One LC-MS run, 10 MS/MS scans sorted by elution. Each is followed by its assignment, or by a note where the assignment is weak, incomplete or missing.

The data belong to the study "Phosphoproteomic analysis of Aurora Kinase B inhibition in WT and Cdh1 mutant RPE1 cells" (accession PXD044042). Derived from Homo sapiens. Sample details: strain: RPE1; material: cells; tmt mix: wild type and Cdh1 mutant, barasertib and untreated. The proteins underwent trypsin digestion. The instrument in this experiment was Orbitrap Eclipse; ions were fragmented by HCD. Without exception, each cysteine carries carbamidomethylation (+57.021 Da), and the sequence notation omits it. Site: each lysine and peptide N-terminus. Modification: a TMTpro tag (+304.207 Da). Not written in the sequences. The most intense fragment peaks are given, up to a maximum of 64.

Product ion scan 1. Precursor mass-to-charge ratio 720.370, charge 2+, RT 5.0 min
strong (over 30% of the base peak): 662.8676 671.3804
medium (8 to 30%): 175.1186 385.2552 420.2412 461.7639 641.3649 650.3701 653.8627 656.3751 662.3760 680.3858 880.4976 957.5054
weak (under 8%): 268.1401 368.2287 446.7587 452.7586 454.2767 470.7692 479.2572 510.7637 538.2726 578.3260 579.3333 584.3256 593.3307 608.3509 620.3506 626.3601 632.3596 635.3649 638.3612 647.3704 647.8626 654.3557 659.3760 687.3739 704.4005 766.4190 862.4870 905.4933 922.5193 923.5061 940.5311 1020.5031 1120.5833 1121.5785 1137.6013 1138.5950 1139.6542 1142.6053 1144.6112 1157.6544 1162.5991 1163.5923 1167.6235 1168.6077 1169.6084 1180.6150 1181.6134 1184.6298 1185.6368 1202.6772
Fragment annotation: 175.1186 = y1; 385.2552 = y3; 1020.5031 = y8; 420.2412 = b1; 704.4005 = b3; 368.2287 = y3-NH3; 454.2767 = y4-H3PO4; 638.3612 = y6-H3PO4; 922.5193 = y8-H3PO4; 461.7639 = y8-H3PO4²⁺; 687.3739 = b3-NH3; 957.5054 = b6-H3PO4; 479.2572 = b6-H3PO4²⁺; 584.3256 = b8-H3PO4²⁺; 671.3804 = parent-H3PO4²⁺
Likeliest peptide: DQRPSS(ph)PIR
Chance of being right: 0.95
Formula: C51[13C]7H100N17[15N]2O21P; Backbone bonds with an ion: 4 of 8

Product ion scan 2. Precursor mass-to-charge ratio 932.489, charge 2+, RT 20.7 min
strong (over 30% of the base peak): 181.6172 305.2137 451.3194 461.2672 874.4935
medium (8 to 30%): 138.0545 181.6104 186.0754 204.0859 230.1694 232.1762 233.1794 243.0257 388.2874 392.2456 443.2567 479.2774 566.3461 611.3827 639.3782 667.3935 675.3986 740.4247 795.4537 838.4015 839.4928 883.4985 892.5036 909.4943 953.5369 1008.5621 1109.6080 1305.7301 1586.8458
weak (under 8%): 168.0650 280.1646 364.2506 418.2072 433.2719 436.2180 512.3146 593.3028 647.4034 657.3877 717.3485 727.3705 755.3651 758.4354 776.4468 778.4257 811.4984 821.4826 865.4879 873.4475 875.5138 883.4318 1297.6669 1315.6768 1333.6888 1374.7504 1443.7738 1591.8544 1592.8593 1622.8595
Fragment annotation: 451.3194 = y1; 566.3461 = y2; 667.3935 = y3; 795.4537 = y4; 909.4943 = y5; 1008.5621 = y6; 1109.6080 = y7; 1305.7301 = y9; 392.2456 = b1; 755.3651 = b4; 778.4257 = y4-NH3; 1374.7504 = y10-H3PO4; 461.2672 = b2-H3PO4; 657.3877 = b4-H3PO4; 758.4354 = b5-H3PO4; 838.4015 = b5-H2O; 1315.6768 = b10-H3PO4; 364.2506 = a1; 727.3705 = a4; 883.4985 = parent-H3PO4²⁺; 305.2137 = cleaved tag
Likeliest peptide: SS(ph)PVTVNQTDK
Chance of being right: 0.99
Formula: C64[13C]14H133N16[15N]4O29P; Backbone bonds with an ion: 9 of 10; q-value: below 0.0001

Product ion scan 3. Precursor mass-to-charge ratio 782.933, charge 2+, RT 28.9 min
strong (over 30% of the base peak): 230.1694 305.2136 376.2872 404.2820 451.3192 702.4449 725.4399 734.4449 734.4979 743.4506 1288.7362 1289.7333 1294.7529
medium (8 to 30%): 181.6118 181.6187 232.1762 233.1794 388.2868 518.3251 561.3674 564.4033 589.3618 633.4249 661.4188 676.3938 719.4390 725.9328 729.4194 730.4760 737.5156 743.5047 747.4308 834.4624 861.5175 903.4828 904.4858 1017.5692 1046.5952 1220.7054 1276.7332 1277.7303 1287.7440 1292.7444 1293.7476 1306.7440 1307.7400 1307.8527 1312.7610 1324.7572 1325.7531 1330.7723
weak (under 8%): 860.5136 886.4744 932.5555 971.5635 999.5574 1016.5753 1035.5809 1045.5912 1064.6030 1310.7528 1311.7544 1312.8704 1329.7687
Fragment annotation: 451.3192 = y1; 564.4033 = y2; 404.2820 = b1; 518.3251 = b2; 589.3618 = b3; 676.3938 = b4; 747.4308 = b5; 834.4624 = b6; 633.4249 = y3-H3PO4; 729.4194 = b5-H2O; 903.4828 = b7-H3PO4; 1016.5753 = b8-H3PO4; 376.2872 = a1; 561.3674 = a3; 719.4390 = a5; 305.2136 = cleaved tag
Likeliest peptide: VNASASS(ph)LK
Chance of being right: 0.99
Formula: C52[13C]14H116N13[15N]4O23P; Backbone bonds with an ion: 8 of 8; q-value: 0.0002

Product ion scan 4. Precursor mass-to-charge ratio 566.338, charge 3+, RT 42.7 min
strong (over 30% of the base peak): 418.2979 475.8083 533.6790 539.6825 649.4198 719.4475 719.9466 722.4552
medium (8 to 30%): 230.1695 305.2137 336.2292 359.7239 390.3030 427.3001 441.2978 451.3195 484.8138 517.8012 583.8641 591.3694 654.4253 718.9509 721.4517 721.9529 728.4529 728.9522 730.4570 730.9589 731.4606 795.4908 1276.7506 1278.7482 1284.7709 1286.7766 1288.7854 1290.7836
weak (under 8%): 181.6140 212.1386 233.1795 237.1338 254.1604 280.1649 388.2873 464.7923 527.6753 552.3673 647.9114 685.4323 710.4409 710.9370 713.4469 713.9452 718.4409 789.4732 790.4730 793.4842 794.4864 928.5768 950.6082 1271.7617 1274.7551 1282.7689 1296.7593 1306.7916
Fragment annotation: 451.3195 = y1; 552.3673 = y2; 649.4198 = y3; 418.2979 = b1; 336.2292 = b3²⁺; 441.2978 = b5²⁺; 718.4409 = y4-H3PO4; 359.7239 = y4-H3PO4²⁺; 928.5768 = y6-H3PO4; 464.7923 = y6-H3PO4²⁺; 591.3694 = y8-H3PO4²⁺; 654.4253 = b3-NH3; 950.6082 = b6-H3PO4; 475.8083 = b6-H3PO4²⁺; 390.3030 = a1; 533.6790 = parent-H3PO4³⁺; 305.2137 = cleaved tag
Likeliest peptide: IPRPLS(ph)PTK
Chance of being right: 0.90
Lower-ranked matches: LPRPLS(ph)PTK (prob. 0.05)
Formula: C62[13C]14H132N15[15N]4O21P; Backbone bonds with an ion: 6 of 8; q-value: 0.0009

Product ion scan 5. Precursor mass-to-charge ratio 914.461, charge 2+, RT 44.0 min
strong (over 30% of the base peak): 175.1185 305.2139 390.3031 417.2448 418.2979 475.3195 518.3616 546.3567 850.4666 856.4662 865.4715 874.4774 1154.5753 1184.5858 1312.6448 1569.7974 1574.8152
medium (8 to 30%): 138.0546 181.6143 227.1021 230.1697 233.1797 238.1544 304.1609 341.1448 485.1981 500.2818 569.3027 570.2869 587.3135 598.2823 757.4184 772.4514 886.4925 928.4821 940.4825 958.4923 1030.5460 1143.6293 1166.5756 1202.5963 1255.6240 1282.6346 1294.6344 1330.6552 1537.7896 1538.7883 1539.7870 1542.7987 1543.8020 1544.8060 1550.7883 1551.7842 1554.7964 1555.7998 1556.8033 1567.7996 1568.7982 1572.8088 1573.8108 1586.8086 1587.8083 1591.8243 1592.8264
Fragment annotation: 175.1185 = y1; 304.1609 = y2; 417.2448 = y3; 418.2979 = b1; 475.3195 = b2; 546.3567 = b3; 772.4514 = b5; 886.4925 = b6; 1030.5460 = b8; 1143.6293 = b9; 500.2818 = y4-H3PO4; 587.3135 = y5-H3PO4; 757.4184 = y7-H3PO4; 958.4923 = y9-H3PO4; 1184.5858 = y11-H3PO4; 1255.6240 = y12-H3PO4; 1312.6448 = y13-H3PO4; 390.3031 = a1; 518.3616 = a3; 865.4715 = parent-H3PO4²⁺; 227.1021 = int. PE; 341.1448 = int. PEN; 485.1981 = int. PENSG; 598.2823 = int. PENSGI; 305.2139 = cleaved tag
Likeliest peptide: LGAPENSGIST(ph)LER
Chance of being right: 0.95
Formula: C68[13C]7H128N19[15N]2O29P; Backbone bonds with an ion: 10 of 13

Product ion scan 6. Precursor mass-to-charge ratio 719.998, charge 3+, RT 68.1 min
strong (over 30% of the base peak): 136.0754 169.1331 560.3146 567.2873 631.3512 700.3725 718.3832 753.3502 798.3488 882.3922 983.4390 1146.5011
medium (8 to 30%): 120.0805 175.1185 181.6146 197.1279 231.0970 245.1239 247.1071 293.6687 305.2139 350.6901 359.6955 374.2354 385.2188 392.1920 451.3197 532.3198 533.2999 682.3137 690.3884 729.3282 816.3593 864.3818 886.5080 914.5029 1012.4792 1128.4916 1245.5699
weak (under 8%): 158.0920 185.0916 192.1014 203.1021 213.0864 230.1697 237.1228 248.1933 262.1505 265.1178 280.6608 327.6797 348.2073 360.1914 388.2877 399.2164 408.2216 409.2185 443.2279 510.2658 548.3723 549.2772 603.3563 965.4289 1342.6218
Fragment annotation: 175.1185 = y1; 262.1505 = y2; 409.2185 = y3; 510.2658 = y4; 567.2873 = y5; 682.3137 = y6; 753.3502 = y7; 882.3922 = y8; 983.4390 = y9; 1146.5011 = y10; 1245.5699 = y11; 1342.6218 = y12; 729.3282 = b3; 816.3593 = b4; 1012.4792 = b6; 158.0920 = y1-NH3; 245.1239 = y2-NH3; 392.1920 = y3-NH3; 549.2772 = y5-H2O; 864.3818 = y8-H2O; 965.4289 = y9-H2O; 1128.4916 = y10-H2O; 560.3146 = b2-H3PO4; 631.3512 = b3-H3PO4; 718.3832 = b4-H3PO4; 798.3488 = b4-H2O; 914.5029 = b6-H3PO4; 169.1331 = int. PV-CO; 185.0916 = int. SP; 197.1279 = int. PV; 203.1021 = int. TE-CO; 213.0864 = int. TE-H2O; 231.0970 = int. TE; 237.1228 = int. YT-CO; 247.1071 = int. YT-H2O; 265.1178 = int. YT; 360.1914 = int. PVY; 120.0805 = immonium F; 136.0754 = immonium Y; 305.2139 = cleaved tag
Likeliest peptide: S(ph)WASPVYTEADGTFSR
Chance of being right: 0.99
Formula: C87[13C]7H138N21[15N]2O33P; Backbone bonds with an ion: 13 of 15; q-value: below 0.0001

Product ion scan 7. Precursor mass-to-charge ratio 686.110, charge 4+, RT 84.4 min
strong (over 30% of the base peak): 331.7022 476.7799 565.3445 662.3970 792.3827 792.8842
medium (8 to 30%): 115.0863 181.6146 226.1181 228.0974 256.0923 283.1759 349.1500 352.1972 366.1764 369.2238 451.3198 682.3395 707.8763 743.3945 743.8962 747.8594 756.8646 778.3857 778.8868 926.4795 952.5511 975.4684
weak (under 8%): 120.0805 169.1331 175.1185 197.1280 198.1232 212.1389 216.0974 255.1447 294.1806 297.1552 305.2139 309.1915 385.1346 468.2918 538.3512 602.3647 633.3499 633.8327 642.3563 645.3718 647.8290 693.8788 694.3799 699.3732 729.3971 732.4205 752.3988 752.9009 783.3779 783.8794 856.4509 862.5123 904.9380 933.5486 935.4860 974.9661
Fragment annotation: 175.1185 = y1; 369.2238 = y3; 468.2918 = y4; 565.3445 = y5; 283.1759 = y5²⁺; 662.3970 = y6; 331.7022 = y6²⁺; 862.5123 = y8; 933.5486 = y9; 647.8290 = b8²⁺; 756.8646 = b10²⁺; 792.3827 = b11²⁺; 904.9380 = b13²⁺; 255.1447 = y2-NH3; 352.1972 = y3-NH3; 645.3718 = y6-NH3; 952.5511 = b6-H3PO4; 476.7799 = b6-H3PO4²⁺; 642.3563 = b9-H3PO4²⁺; 682.3395 = b9-H2O²⁺; 707.8763 = b10-H3PO4²⁺; 747.8594 = b10-H2O²⁺; 743.3945 = b11-H3PO4²⁺; 783.3779 = b11-H2O²⁺; 974.9661 = b15-H2O²⁺; 975.4684 = b15-NH3²⁺; 169.1331 = int. PV-CO; 197.1280 = int. PV; 198.1232 = int. PQ-CO; 226.1181 = int. PQ; 294.1806 = int. PPV; 297.1552 = int. APQ; 120.0805 = immonium F; 305.2139 = cleaved tag; 743.8962 = b11-H3PO4²⁺ M+1; 783.8794 = b11-H2O²⁺ M+1; 792.8842 = b11²⁺ M+1
Likeliest peptide: VERPPS(ph)PFSMAPQASLPPVPPR
Chance of being right: 0.99
Formula: C115[13C]7H195N30[15N]2O35PS; Backbone bonds with an ion: 10 of 21; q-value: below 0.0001

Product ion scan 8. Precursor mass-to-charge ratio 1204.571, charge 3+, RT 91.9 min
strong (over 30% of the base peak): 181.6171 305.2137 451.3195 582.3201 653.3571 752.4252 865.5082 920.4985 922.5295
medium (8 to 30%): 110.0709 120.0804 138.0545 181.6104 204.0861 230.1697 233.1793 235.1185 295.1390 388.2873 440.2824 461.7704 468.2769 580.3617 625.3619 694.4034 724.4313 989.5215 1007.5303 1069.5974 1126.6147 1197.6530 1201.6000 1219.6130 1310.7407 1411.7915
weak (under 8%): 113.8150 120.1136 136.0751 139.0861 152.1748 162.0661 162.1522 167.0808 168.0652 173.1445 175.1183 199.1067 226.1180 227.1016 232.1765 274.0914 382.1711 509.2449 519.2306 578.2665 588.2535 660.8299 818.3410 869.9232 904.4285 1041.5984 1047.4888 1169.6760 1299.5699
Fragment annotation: 451.3195 = y1; 580.3617 = y2; 694.4034 = y3; 920.4985 = y5; 1299.5699 = y8; 468.2769 = b1; 582.3201 = b2; 653.3571 = b3; 752.4252 = b4; 865.5082 = b5; 922.5295 = b6; 1069.5974 = b7; 1126.6147 = b8; 1197.6530 = b9; 1310.7407 = b10; 1411.7915 = b11; 989.5215 = y6-H3PO4; 1201.6000 = y8-H3PO4; 440.2824 = a1; 625.3619 = a3; 724.4313 = a4; 1041.5984 = a7; 199.1067 = int. TP; 226.1180 = int. PQ; 227.1016 = int. PE; 235.1185 = int. HP; 110.0709 = immonium H; 120.0804 = immonium F; 136.0751 = immonium Y; 305.2137 = cleaved tag
Likeliest peptide: YNAVLGFGALTPTSPQS(ph)SHPDS(ph)PENEK
Chance of being right: 0.25
Lower-ranked matches: YNAVLGFGALTPTS(ph)PQSSHPDS(ph)PENEK (prob. 0.25); YNAVLGFGALTPTSPQSS(ph)HPDS(ph)PENEK (prob. 0.25); YNAVLGFGALTPT(ph)SPQSSHPDS(ph)PENEK (prob. 0.05)

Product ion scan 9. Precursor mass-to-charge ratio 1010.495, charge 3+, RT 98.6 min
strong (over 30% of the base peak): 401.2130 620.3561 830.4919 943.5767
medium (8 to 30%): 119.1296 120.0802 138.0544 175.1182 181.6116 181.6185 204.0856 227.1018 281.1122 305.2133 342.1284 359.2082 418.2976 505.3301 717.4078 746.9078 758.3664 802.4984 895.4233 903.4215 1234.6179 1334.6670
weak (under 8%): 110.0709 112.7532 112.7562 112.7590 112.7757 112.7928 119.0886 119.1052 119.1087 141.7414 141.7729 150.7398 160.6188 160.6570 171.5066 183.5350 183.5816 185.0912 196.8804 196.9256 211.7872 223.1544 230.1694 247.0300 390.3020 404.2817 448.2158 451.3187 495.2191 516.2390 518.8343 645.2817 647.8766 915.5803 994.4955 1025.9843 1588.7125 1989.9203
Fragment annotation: 175.1182 = y1; 401.2130 = y3; 516.2390 = y4; 645.2817 = y5; 758.3664 = y6; 895.4233 = y7; 448.2158 = y7²⁺; 994.4955 = y8; 418.2976 = b1; 505.3301 = b2; 620.3561 = b3; 717.4078 = b4; 830.4919 = b5; 943.5767 = b6; 1334.6670 = y12-H3PO4; 390.3020 = a1; 802.4984 = a5; 915.5803 = a6; 185.0912 = int. PS; 227.1018 = int. PE; 342.1284 = int. PED; 495.2191 = int. HLED; 110.0709 = immonium H; 305.2133 = cleaved tag
Likeliest peptide: LSDPLLPSPEDETGS(ph)LVHLEDPER
Chance of being right: 0.45
Lower-ranked matches: LSDPLLPS(ph)PEDETGSLVHLEDPER (prob. 0.30); LSDPLLPSPEDET(ph)GSLVHLEDPER (prob. 0.20)

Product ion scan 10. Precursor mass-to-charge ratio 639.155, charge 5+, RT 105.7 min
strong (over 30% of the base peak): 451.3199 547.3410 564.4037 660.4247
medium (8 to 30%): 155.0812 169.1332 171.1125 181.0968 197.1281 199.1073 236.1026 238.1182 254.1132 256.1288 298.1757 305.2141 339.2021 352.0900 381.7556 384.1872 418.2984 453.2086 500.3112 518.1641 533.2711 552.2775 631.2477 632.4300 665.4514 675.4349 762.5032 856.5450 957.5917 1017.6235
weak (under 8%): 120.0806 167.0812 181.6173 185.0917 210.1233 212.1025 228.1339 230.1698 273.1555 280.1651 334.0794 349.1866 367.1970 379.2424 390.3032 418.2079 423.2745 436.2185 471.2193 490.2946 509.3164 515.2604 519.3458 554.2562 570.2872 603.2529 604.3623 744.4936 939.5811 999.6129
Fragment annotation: 451.3199 = y1; 564.4037 = y2; 665.4514 = y3; 762.5032 = y4; 381.7556 = y4²⁺; 1017.6235 = y7; 509.3164 = y7²⁺; 418.2984 = b1; 547.3410 = b2; 660.4247 = b3; 856.5450 = b5; 957.5917 = b6; 744.4936 = y4-H2O; 423.2745 = y5-H2O²⁺; 999.6129 = y7-H2O; 500.3112 = y7-H2O²⁺; 939.5811 = b6-H2O; 390.3032 = a1; 519.3458 = a2; 632.4300 = a3; 155.0812 = int. PG; 167.0812 = int. PS-H2O; 169.1332 = int. PV-CO; 171.1125 = int. TP-CO; 181.0968 = int. TP-H2O; 185.0917 = int. PS; 197.1281 = int. PV; 199.1073 = int. TP; 238.1182 = int. PTG-H2O; 256.1288 = int. PTG; 280.1651 = int. PVT-H2O; 298.1757 = int. PVT; 334.0794 = int. PSS(ph)-H2O; 352.0900 = int. PSS(ph); 384.1872 = int. PTGQ; 471.2193 = int. PTGQS; 570.2872 = int. PTGQSV; 305.2141 = cleaved tag
Likeliest peptide: IEIPVTPTGQSVPSS(ph)PSIPGTPTLK
Chance of being right: 0.45
Lower-ranked matches: IEIPVTPTGQS(ph)VPSSPSIPGTPTLK (prob. 0.15); IEIPVTPTGQSVPSSPS(ph)IPGTPTLK (prob. 0.10); IEIPVTPTGQSVPS(ph)SPSIPGTPTLK (prob. 0.10)